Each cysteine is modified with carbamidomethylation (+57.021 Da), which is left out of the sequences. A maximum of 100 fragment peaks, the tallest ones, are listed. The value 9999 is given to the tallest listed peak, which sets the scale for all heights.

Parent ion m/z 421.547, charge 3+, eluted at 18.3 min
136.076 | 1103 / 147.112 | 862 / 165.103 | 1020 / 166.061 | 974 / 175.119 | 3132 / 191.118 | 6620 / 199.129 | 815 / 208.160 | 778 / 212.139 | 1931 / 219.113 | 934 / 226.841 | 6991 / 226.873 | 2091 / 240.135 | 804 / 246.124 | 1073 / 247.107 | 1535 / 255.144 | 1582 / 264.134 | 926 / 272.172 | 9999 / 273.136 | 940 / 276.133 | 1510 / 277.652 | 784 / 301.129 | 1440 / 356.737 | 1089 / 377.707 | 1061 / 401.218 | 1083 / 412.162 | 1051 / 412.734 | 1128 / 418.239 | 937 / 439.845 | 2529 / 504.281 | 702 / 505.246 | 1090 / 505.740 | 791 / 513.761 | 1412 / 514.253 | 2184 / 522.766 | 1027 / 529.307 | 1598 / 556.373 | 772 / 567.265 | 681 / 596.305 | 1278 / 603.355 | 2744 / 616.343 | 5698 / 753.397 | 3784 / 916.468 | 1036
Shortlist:
1) AFQYHSKEPR 99%
Modified residues: none
Molecular formula: C57H83N17O16
Theoretical neutral mass: 1261.6204 Da
Bonds covered: 9 of 9
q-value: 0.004
Protein: Plasminogen (PLG, A0A9L0SQ87)
Species: Equus caballus
Neutral mass: 1261.619 Da
Order not shown by the fragments: none
Annotation: imm. Y at 136.076, y1 at 175.119, a2 at 191.118, b2 at 219.113, y2-NH3 at 255.144, y2 at 272.172, int. YH-CO at 273.136, int. FQ at 276.133, int. YH at 301.129, y3 at 401.218, y8-H2O++ at 513.761, y8-NH3++ at 514.253, y8++ at 522.766, y4 at 529.307, y9++ at 596.305, y5 at 616.343, y6 at 753.397, y7 at 916.468

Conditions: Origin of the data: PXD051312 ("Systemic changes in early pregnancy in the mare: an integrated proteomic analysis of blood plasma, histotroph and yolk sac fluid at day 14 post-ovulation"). Sample organism: Equus caballus. Recorded for this sample: health: non-pregnant; time: day 14 post-ovulation. Digestion: trypsin. Fragmentation by HCD.